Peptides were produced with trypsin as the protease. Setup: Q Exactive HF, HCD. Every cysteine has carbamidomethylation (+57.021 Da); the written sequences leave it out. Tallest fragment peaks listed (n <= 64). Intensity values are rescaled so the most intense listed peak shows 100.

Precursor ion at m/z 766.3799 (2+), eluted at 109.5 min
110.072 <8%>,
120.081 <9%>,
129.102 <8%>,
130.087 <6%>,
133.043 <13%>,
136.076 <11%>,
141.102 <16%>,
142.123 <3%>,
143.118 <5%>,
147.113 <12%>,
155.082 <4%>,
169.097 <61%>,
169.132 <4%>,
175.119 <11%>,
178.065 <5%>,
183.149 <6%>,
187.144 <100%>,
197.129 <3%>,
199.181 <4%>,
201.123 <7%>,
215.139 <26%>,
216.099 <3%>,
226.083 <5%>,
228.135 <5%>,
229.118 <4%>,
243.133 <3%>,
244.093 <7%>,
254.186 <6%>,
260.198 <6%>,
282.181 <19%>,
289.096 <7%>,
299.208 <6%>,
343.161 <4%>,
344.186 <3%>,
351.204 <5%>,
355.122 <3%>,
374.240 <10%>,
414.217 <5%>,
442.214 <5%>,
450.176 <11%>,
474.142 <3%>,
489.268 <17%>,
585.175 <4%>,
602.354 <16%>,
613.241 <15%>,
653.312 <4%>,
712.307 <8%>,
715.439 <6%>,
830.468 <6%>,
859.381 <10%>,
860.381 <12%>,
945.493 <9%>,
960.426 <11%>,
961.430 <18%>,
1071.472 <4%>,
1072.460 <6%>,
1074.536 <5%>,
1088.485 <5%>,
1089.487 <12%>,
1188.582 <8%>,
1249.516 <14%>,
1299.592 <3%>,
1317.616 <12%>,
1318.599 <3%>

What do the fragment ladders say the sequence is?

The 2+ precursor ion, m/z 766.3799, has neutral mass 1530.745 Da.

Reading the y ions from the C-terminus, with water plus a proton (19.018) as the start:
y1 147.113: +128.095 = K
y2 260.198: +113.085 = L/I
y3 374.240: +114.042 = N
y4 489.268: +115.028 = D
y5 602.354: +113.086 = L/I
y6 715.439: +113.085 = L/I
y7 830.468: +115.029 = D
y8 945.493: +115.025 = D
y9 1074.536: +129.043 = E
y10 1188.582: +114.046 = N
y11 1317.616: +129.034 = E
Subtract the last y ion from the whole peptide (MH+): 214.14 = possibly L/I + T (order not shown)

b fragments, read from the N-terminus, starting with one proton (1.007):
b2 215.139: +214.132 = possibly L/I + T (order not shown)
b3 344.186: +129.047 = E

That gives <214.132>ENEDDLLDNLK; these steps do not settle the rest. Mass does not tell L from I, so L stands for either.

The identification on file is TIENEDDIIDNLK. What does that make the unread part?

Gap 214.132 -> TI (214.132)
The whole peptide comes to 1530.741 Da, against 1530.745 measured.

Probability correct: 0.99
Explained peaks:
  129.102 y1-H2O+
  130.087 y1-NH3+
  147.113 y1+
  187.144 a2+
  197.129 b2-H2O+
  215.139 b2+
  260.198 y2+
  343.161 int. IDN
  344.186 b3+
  374.240 y3+
  489.268 y4+
  602.354 y5+
  715.439 y6+
  830.468 y7+
  945.493 y8+
  1074.536 y9+
  1188.582 y10+
  1317.616 y11+